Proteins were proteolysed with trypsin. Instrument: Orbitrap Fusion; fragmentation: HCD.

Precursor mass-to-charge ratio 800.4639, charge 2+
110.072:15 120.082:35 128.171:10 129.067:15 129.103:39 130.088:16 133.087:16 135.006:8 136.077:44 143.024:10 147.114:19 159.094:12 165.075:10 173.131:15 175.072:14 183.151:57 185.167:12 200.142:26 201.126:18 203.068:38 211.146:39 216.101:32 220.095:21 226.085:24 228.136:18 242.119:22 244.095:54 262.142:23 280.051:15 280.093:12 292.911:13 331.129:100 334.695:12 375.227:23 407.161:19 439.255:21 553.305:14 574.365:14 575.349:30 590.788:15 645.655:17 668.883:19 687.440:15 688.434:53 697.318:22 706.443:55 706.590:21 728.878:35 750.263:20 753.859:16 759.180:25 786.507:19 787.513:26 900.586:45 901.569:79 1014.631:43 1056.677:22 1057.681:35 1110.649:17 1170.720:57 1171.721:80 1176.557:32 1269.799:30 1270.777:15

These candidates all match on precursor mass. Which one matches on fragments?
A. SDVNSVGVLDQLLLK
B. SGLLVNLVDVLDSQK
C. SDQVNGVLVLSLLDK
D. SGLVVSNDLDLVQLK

C = SDQVNGVLVLSLLDK. b and y ions matched: 2 for A, 1 for B, 11 for C and 1 for D.

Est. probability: 0.99
Assignments: 147.114 (y(1)), 262.142 (y(2)), 375.227 (y(3)), 575.349 (y(5)), 688.434 (y(6)), 900.586 (y(8)), 1056.677 (y(10)), 1170.720 (y(11)), 1269.799 (y(12)), 203.068 (b(2)), 331.129 (b(3)), 129.103 (y(1)-H2O), 130.088 (y(1)-NH3), 175.072 (a(2)), 1171.721 (y(11) M+1)